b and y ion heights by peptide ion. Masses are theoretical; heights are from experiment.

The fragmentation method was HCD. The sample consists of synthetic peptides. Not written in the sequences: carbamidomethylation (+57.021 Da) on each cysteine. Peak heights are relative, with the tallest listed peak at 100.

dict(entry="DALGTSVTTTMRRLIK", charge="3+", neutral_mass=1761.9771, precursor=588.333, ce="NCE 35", mz=[147.11,187.07,260.20,300.16,357.18,560.34,609.87,653.39,703.91,732.42,788.96], y=[6,16,2,3,1,4,4,15,20,100,32], annotation=["y1","b2","y2","b3","b4","y9^2","y10^2","y11^2","y12^2","y13^2","y14^2"])

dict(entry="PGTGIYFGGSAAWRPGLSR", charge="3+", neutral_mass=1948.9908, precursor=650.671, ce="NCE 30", mz=[155.08,175.12,256.13,262.15,265.16,313.15,426.23,471.77,529.31,579.31,589.30,607.82,681.36,711.35,736.37,762.89,793.39,819.43,847.94,898.47,926.98], y=[16,8,12,1,1,19,12,1,6,5,6,32,50,2,2,100,1,16,28,22,36], annotation=["b2","y1","b3","y2","y5^2","b4","b5","y8^2","y5","y11^2","b6","y12^2","y13^2","b14^2","b7","y14^2","b8","y15^2","y16^2","y17^2","y18^2"])

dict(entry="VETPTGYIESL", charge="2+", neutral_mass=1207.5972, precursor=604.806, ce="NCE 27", mz=[132.10,219.13,229.12,330.17,461.26,748.35,861.44,879.45,980.49,990.48], y=[76,100,31,37,16,45,28,22,9,22], annotation=["y1","y2","b2","b3","y4","b7","b8","y8","y9","b9"])

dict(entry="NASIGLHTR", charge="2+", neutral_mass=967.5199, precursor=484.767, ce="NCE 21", mz=[175.12,186.09,273.12,276.17,292.17,348.71,386.20,392.23,413.23,427.75,443.22,526.31,556.31,583.33,693.37,696.42,783.45,794.42,854.48], y=[4,68,19,11,3,7,5,61,19,26,4,11,2,100,6,47,86,3,3], annotation=["y1","b2","b3","y2","y5^2","y6^2","b4","y7^2","y3","y8^2","b5","y4","b6","y5","b7","y6","y7","b8","y8"])

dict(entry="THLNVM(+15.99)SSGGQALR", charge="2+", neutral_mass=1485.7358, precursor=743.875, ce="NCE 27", mz=[175.12,239.11,352.20,466.24,565.31,693.35,775.41,922.44,1021.51,1135.55,1248.64], y=[10,100,53,16,22,15,18,34,23,55,52], annotation=["y1","b2","b3","b4","b5","y13^2","y8","y9","y10","y11","y12"])

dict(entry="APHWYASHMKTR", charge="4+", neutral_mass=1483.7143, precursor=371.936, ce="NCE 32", mz=[153.58,169.10,175.12,268.15,276.17,306.16,336.68,380.20,404.26,415.72,439.55,471.90,492.24,497.25,535.30,590.29,655.30,658.82,672.36,759.39,830.43,993.49,1179.57], y=[1,4,41,4,23,5,50,37,56,35,47,3,2,43,100,31,3,7,22,24,50,28,5], annotation=["b3^2","b2","y1","y4^2","y2","b3","y5^2","y6^2","y3","y7^2","y10^3","y11^3","b4","y8^2","y4","y9^2","b5","y10^2","y5","y6","y7","y8","y9"])

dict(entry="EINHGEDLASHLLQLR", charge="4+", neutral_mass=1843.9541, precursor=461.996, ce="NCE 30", mz=[175.12,288.20,350.89,390.25,416.26,433.76,469.28,496.94,525.82,529.35,534.95,583.34,642.43,676.37,779.49,866.52,937.56], y=[13,10,3,66,26,45,100,12,37,73,21,25,82,9,15,14,4], annotation=["y1","y2","y9^3","y6^2","y3","y7^2","y8^2","y13^3","y9^2","y4","y14^3","y10^2","y5","y12^2","y6","y7","y8"])